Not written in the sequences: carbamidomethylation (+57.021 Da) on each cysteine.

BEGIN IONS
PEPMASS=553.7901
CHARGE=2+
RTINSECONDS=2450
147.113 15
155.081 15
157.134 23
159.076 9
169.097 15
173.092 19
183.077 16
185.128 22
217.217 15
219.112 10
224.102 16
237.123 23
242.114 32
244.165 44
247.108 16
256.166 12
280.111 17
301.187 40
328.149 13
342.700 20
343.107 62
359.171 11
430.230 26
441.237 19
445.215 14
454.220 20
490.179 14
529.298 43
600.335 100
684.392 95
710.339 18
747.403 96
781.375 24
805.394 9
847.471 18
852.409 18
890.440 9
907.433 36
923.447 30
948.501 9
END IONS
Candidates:
#1 GTTYPTEIPK (0.99)
Chemical formula: C50H79N11O17; Error: +0.1 ppm; Bond coverage: 4 of 9; Protein: LIM domain 7 (LMO7, A0A3Q1M7E1); Measured neutral mass: 1105.566 Da
Peaks accounted for:
- 147.11: y1
- 244.17: y2
- 684.39: y6
- 342.70: y6++
- 948.50: y8
- 159.08: b2
- 242.11: b3-H2O
- 328.15: internal-PTE
- 441.24: internal-PTEI
Apparently also in the isolation window: EACFAVEGPK, charge 2, m/z 554.26; its peaks: y3 301.19, y4 430.23, y5 529.30, y6 600.34, y7 747.40, y8 907.43

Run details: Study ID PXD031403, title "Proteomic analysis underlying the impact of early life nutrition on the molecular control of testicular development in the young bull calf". Organism: Bos taurus. Recorded for this sample: material: testes parenchyma. Proteins were subjected to digestion with trypsin. These are HCD spectra acquired on Q Exactive.